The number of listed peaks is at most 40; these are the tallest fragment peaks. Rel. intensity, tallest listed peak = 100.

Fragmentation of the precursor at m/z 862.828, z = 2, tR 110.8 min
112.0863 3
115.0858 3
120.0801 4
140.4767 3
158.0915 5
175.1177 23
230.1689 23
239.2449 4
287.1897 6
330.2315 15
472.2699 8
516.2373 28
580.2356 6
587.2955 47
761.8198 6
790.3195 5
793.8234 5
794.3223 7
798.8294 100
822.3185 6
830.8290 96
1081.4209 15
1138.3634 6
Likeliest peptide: (tmt)-GANDFM(ox)C(mmts)DEM(ox)ER
Chance of being right: 90%
PTMs: a TMT 6/10/11-plex tag on the N-terminus, oxidation on M6, methylthio (MMTS) blocking on C7 and oxidation on M10
Chemical formula: C64[13C]4H106N17[15N]O26S4
Theoretical neutral mass: 1723.6513 Da
Backbone bonds with an ion: 5 of 11
Observed mass: 1723.641 Da
Order taken from the database: A2-N3, F5-D8, E9-E11
Peak assignments:
112.0863 3 imm(R-NH3)
115.0858 3 unknown
120.0801 4 imm(F)
140.4767 3 unknown
158.0915 5 y1-NH3+
175.1177 23 y1+
230.1689 23 tag ion
239.2449 4 unknown
287.1897 6 b1+
330.2315 15 a2+
472.2699 8 b3+
516.2373 28 y4-CH4SO+
580.2356 6 y4+
587.2955 47 b4+
761.8198 6 unknown
790.3195 5 unknown
793.8234 5 unknown
794.3223 7 unknown
798.8294 100 unknown
822.3185 6 unknown
830.8290 96 p-CH4SO++
1081.4209 15 b8-CH4SO+
1138.3634 6 y8+

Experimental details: The study covers Mus musculus and Rattus norvegicus. Cleavage enzyme: trypsin. The measurements were made on Q Exactive HF.